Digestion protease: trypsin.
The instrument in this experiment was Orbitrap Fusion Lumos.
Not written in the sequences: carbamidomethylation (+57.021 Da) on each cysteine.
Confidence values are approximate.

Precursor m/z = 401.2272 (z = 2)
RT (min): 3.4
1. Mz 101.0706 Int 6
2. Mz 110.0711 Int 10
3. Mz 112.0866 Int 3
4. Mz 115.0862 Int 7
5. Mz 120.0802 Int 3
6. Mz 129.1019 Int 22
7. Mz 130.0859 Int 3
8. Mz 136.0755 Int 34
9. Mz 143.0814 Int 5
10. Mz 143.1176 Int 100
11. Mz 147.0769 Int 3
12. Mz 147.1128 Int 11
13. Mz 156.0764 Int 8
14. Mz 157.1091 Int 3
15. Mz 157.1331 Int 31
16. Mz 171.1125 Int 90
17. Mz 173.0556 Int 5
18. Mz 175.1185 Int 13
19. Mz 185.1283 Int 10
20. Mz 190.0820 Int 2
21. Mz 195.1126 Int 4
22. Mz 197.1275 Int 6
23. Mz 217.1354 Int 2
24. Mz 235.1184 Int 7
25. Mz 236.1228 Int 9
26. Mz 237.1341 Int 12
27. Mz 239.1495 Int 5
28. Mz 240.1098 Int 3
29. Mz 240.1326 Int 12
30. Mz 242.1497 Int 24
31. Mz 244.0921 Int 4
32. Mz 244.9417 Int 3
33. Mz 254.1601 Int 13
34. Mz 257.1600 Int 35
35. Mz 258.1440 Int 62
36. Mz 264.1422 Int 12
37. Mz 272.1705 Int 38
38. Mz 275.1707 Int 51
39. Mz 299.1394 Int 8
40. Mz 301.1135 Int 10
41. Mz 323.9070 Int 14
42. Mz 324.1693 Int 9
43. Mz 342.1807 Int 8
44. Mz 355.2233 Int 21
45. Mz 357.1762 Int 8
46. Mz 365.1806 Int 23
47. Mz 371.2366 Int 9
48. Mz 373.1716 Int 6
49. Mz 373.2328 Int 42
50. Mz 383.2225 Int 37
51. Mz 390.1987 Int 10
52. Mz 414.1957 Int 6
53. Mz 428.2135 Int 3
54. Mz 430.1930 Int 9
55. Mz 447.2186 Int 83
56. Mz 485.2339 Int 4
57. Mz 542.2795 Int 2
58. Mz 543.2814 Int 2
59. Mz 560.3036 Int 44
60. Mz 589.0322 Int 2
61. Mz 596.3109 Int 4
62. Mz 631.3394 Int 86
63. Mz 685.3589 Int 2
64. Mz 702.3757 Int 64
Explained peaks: 101.0706 [imm Q] | 115.0862 [int AA-CO] | 129.1019 [y1-H2O] | 130.0859 [y1-NH3] | 143.0814 [int AA] | 143.1176 [a2] | 147.1128 [y1] | 157.1331 [int AI-CO] | 171.1125 [b2] | 173.0556 [int GD] | 185.1283 [int AI] | 242.1497 [b3] | 244.0921 [int DQ] | 257.1600 [y2-H2O] | 258.1440 [y2-NH3] | 275.1707 [y2] | 301.1135 [int GDQ] | 357.1762 [int AIGD] | 373.1716 [y3-NH3] | 390.1987 [y3] | 414.1957 [int IGDQ] | 430.1930 [y4-NH3] | 447.2186 [y4] | 543.2814 [y5-NH3] | 560.3036 [y5] | 631.3394 [y6] | 702.3757 [y7]
Candidates:
1. VAAIGDQK | 0.99
Calculated mass: 800.4392 Da
Precursor error: +0.8 ppm
Bond coverage: 7 of 7
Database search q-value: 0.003
Precursor neutral mass: 800.440 Da